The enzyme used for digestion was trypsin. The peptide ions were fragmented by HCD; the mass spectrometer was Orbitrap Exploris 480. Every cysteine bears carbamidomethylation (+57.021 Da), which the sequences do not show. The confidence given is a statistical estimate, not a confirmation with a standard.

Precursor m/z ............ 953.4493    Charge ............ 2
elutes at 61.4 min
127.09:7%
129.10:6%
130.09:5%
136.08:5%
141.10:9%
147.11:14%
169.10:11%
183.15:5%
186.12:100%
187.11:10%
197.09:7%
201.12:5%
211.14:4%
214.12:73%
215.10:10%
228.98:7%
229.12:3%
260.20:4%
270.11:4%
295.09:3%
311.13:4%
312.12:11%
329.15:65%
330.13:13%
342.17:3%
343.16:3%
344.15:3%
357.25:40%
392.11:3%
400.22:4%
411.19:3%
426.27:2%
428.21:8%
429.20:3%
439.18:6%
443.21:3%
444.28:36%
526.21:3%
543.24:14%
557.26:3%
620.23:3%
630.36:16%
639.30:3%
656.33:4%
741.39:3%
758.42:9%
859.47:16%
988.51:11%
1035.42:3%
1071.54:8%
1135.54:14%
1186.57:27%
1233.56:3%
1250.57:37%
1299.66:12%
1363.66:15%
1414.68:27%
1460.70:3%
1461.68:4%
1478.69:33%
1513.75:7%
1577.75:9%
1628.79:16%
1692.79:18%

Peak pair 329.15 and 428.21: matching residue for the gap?
Measured gap 99.06 versus residue mass 99.07: a match to valine (V).

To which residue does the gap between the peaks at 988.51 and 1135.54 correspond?
The spacing of 147.03 matches methionine (M) with oxidation, whose residue mass is 147.04.

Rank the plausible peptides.
NVDVDIDM[+15.9949]ETQWSPLK
ID confidence: 99%
Lower-ranked matches: none close

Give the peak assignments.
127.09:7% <unknown>
129.10:6% <y(1)-H2O>
130.09:5% <y(1)-NH3>
136.08:5% <unknown>
141.10:9% <unknown>
147.11:14% <y(1)>
169.10:11% <unknown>
183.15:5% <internal-PL-CO>
186.12:100% <a(2)>
187.11:10% <internal-VD-CO>
197.09:7% <b(2)-NH3>
201.12:5% <internal-DI-CO>
211.14:4% <internal-PL>
214.12:73% <b(2)>
215.10:10% <internal-VD>
228.98:7% <unknown>
229.12:3% <internal-DI>
260.20:4% <y(2)>
270.11:4% <unknown>
295.09:3% <unknown>
311.13:4% <b(3)-H2O>
312.12:11% <b(3)-NH3>
329.15:65% <b(3)>
330.13:13% <internal-DVD>
342.17:3% <unknown>
343.16:3% <unknown>
344.15:3% <internal-DID>
357.25:40% <y(3)>
392.11:3% <internal-DM[+15.9949]E>
400.22:4% <a(4)>
411.19:3% <b(4)-NH3>
426.27:2% <y(4)-H2O>
428.21:8% <b(4)>
429.20:3% <internal-VDVD>
439.18:6% <unknown>
443.21:3% <internal-DVDI>
444.28:36% <y(4)>
526.21:3% <b(5)-NH3>
543.24:14% <b(5)>
557.26:3% <unknown>
620.23:3% <unknown>
630.36:16% <y(5)>
639.30:3% <b(6)-NH3>
656.33:4% <b(6)>
741.39:3% <y(6)-NH3>
758.42:9% <y(6)>
859.47:16% <y(7)>
988.51:11% <y(8)>
1035.42:3% <unknown>
1071.54:8% <y(9)-CH4SO>
1135.54:14% <y(9)>
1186.57:27% <y(10)-CH4SO>
1233.56:3% <unknown>
1250.57:37% <y(10)>
1299.66:12% <y(11)-CH4SO>
1363.66:15% <y(11)>
1414.68:27% <y(12)-CH4SO>
1460.70:3% <unknown>
1461.68:4% <unknown>
1478.69:33% <y(12)>
1513.75:7% <y(13)-CH4SO>
1577.75:9% <y(13)>
1628.79:16% <y(14)-CH4SO>
1692.79:18% <y(14)>

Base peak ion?
m/z 186.12 is due to a(2), that is, the first 2 residues (NV), charge 1+, minus CO.

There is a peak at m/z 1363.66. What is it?
m/z 1363.66, ion y(11), the last 11 residues (IDMETQWSPLK), charge 1+.

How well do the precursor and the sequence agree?
Using the theoretical m/z of 953.4486, one obtains an error of +0.8 ppm.

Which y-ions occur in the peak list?
y1, y2, y3, y4, y5, y6, y7, y8, y9, y10, y11, y12, y13 and y14.